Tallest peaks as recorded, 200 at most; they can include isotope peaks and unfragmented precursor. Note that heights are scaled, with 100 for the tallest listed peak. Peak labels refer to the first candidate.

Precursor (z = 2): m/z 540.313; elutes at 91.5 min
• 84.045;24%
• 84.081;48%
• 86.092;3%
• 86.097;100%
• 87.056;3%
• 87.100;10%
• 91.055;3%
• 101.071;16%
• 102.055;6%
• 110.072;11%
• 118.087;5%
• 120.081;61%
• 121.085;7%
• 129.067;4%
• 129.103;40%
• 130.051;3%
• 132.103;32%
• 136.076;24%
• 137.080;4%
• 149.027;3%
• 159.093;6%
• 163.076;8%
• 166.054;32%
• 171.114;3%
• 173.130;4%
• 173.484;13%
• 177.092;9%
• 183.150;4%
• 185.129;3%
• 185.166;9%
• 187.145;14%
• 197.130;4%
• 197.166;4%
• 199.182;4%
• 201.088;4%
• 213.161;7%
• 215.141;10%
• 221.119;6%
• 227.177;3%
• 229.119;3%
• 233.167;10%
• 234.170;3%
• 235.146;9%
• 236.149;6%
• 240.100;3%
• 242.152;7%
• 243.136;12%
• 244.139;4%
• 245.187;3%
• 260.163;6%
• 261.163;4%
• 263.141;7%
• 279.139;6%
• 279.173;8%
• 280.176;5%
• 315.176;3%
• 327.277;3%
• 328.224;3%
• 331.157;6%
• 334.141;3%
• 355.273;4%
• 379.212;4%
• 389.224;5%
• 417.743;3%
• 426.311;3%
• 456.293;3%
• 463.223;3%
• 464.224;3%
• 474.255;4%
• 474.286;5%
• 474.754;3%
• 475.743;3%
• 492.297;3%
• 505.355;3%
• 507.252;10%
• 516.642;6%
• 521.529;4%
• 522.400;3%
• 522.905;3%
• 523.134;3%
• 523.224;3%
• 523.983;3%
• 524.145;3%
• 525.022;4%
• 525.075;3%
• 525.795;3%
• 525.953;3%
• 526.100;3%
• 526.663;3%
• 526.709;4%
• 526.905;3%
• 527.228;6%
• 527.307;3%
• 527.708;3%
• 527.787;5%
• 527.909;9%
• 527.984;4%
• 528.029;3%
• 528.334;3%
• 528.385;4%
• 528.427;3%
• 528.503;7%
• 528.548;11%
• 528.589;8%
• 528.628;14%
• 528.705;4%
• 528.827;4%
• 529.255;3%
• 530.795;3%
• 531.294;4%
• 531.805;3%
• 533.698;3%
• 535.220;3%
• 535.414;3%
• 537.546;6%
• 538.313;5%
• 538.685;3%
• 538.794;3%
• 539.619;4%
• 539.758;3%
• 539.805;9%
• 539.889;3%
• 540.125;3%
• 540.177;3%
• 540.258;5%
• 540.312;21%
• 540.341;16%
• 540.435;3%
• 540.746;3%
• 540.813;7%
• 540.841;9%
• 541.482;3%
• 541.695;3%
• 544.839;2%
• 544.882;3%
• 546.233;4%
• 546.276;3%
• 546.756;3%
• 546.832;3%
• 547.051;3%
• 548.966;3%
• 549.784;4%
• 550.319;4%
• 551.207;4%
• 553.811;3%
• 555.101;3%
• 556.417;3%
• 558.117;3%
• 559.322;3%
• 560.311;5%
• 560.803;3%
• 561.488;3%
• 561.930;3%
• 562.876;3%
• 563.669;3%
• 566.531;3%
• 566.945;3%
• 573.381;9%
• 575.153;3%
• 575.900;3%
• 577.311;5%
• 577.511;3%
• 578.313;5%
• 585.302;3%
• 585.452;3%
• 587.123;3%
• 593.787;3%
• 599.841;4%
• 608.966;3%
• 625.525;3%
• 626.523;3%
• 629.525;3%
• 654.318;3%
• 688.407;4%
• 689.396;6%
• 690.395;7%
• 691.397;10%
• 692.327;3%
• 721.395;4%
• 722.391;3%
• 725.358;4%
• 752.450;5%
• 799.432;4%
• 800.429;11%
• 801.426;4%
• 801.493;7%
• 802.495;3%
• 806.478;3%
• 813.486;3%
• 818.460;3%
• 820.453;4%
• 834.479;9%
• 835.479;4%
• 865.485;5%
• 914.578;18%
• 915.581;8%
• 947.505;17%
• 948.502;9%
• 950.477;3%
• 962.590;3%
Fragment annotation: 166.05 [y1]; 279.14 [y2]; 507.25 [y4]; 654.32 [y5]; 725.36 [y6]; 355.27 [b3]; 426.31 [b4]; 573.38 [b5]; 688.41 [b6]; 801.49 [b7]; 914.58 [b8]; 102.06 [y1-CH4SO]; 215.14 [y2-CH4SO]; 328.22 [y3-CH4SO]; 327.28 [a3]; 531.81 [p-NH3++]; 334.14 [int(AFD)]; 84.08 [imm(K-NH3)]; 86.10 [imm(L/I)]; 120.08 [imm(F)]; 87.10 [imm(L/I) isotope]; 121.09 [imm(F) isotope]; 802.50 [b7 isotope]; 915.58 [b8 isotope]
Proposed peptide: KILAFDLLM[Oxidation]
ID confidence: 99%
Also possible: none
Modified residues: oxidation on M9
Molecular formula: C51H86N10O13S
Calculated mass: 1078.6097 Da
Explained intensity: 28%
Backbone bonds with an ion: 6 of 8
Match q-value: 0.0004
Protein match: tRNA (32-2'-O)-methyltransferase regulator THADA (THADA, Q6YHU6)
Position in protein: 803-811
Species: Homo sapiens
Order not shown by the fragments: K1-L3

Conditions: The sample under study is from Homo sapiens. Keep in mind that nobody digested this sample with a protease before measuring it. Acquisition details: instrument Orbitrap Fusion, fragmentation HCD.